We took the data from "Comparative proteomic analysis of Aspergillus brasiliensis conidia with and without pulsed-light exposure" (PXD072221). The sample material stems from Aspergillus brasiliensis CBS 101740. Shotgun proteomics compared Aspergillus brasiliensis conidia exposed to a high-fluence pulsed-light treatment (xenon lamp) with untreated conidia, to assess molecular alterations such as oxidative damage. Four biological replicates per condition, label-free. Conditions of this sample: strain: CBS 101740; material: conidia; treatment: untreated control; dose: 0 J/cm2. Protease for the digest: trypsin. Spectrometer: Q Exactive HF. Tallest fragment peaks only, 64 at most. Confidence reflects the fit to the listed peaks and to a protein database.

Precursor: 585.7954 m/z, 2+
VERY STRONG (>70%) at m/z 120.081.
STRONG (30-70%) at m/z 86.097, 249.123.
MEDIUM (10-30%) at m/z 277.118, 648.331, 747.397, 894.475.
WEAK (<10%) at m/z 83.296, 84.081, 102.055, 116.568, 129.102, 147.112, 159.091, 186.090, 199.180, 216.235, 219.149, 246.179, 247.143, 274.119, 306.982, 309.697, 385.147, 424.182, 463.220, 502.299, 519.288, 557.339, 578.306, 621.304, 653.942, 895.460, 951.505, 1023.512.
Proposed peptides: {"FEFVESWVK": "very strong"}
Modified residues: none | Chemical formula: C58H79N11O15 | Mass error: +0.5 ppm | Bonds covered: 7 of 8 | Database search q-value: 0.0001 | Observed mass: 1169.576 Da | Order not shown by the fragments: S6-W7
Ions assigned:
| m/z | ion |
|---|---|
| 84.081 | imm K-NH3 |
| 102.055 | imm E |
| 120.081 | imm F |
| 129.102 | y1-H2O |
| 147.112 | y1 |
| 159.091 | imm W |
| 219.149 | internal FV-CO |
| 246.179 | y2 |
| 247.143 | internal FV |
| 249.123 | a2 |
| 274.119 | internal SW |
| 277.118 | b2 |
| 424.182 | b3 |
| 519.288 | y4 |
| 648.331 | y5 |
| 747.397 | y6 |
| 894.475 | y7 |
| 1023.512 | y8 |